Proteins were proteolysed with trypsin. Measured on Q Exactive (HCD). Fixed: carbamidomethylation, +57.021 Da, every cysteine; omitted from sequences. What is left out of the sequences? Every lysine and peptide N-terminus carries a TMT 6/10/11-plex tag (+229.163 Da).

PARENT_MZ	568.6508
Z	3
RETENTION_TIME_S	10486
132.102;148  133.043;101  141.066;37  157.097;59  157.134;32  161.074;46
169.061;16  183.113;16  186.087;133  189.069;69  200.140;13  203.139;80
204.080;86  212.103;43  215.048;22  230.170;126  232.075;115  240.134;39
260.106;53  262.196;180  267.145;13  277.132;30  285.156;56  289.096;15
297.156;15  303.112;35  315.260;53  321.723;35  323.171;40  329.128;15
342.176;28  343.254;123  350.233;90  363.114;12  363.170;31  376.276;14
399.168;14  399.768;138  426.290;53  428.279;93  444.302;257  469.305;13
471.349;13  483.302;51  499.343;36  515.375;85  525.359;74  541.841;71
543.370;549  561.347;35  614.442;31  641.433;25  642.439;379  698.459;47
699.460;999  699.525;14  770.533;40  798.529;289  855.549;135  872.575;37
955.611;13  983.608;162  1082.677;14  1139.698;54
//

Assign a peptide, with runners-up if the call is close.
ITVVGVGQVGMACAI (99%)

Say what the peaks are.
699.460 is b5 | 543.370 is b3 | 642.439 is b4 | 798.529 is b6 | 444.302 is b2 | 983.608 is b8 | 132.102 is y1 | 855.549 is b7 | 186.087 is internal-GQ | 230.170 is cleaved tag | 343.254 is b1 | 232.075 is internal-AC | 133.043 is immonium C(cam) | 204.080 is internal-AC-CO | 515.375 is a3 | 203.139 is y2 | 525.359 is b3-H2O | 189.069 is internal-GM | 157.097 is internal-VG | 285.156 is internal-VGQ | 1139.698 is b10 | 315.260 is a1 | 426.290 is b2-H2O | 260.106 is internal-GMA | 161.074 is internal-GM-CO | 770.533 is a6 | 303.112 is internal-ACA | 363.170 is y3 | 614.442 is a4 | 342.176 is internal-GVGQ | 1082.677 is b9 | 955.611 is a8 | 363.114 is internal-MAC